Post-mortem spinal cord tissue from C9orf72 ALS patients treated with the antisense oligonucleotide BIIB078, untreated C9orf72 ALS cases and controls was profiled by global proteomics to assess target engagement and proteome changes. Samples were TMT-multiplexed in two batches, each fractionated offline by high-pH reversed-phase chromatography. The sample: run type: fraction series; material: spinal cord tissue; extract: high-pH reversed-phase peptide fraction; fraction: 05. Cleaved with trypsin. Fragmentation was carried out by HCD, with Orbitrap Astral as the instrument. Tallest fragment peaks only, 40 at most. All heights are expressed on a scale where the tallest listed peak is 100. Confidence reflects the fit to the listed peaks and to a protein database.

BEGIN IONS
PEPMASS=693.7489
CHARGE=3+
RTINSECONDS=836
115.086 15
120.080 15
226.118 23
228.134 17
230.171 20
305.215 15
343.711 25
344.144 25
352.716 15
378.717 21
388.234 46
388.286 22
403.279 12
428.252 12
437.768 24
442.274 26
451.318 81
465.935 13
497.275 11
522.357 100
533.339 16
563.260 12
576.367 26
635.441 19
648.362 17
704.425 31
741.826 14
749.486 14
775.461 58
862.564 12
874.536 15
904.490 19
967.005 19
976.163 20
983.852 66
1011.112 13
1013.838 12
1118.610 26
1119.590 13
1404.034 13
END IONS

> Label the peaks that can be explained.
451.318  y1
522.357  y2
635.441  y3
749.486  y4
862.564  y5
576.367  b3
704.425  b4
775.461  b5
874.536  b6
1118.610  b8
344.144  int(VED)
305.215  tag ion

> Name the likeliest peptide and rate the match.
{"[TMTpro]-VATQAVEDVLNIAK[TMTpro]": 0.99}

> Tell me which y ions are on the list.
y1, y2, y3, y4 and y5.

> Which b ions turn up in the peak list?
b3, b4, b5, b6 and b8.